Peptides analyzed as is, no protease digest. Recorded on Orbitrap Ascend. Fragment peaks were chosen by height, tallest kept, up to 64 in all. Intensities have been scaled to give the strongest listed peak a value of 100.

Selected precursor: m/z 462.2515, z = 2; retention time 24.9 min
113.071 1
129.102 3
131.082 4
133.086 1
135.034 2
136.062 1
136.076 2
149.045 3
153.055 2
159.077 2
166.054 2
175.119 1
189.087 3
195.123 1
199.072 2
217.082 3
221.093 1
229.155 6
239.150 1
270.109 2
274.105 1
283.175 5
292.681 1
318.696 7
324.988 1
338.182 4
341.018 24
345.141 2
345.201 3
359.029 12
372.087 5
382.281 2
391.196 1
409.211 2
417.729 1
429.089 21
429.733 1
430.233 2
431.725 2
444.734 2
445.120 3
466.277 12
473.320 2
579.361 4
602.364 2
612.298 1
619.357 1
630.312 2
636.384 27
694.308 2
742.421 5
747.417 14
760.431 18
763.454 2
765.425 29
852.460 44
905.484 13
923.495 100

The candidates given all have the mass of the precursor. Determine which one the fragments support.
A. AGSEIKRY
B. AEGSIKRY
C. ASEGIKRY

ASEGIKRY, listed as C. How many b and y ions does each candidate match? 6 for A, 6 for B and 10 for C.

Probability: 99%
Interpreted peaks:
- y2, 338.182
- y3, 466.277
- y4, 579.361
- y5, 636.384
- y5 2+, 318.696
- y6, 765.425
- y7, 852.460
- b2, 159.077
- b4, 345.141
- b7, 742.421
- y5-NH3, 619.357
- y6-H2O, 747.417
- y7-H2O 2+, 417.729
- b3-H2O, 270.109
- a2, 131.082
- precursor, 923.495
- internal-SEG, 274.105
- Imm-Y, 136.076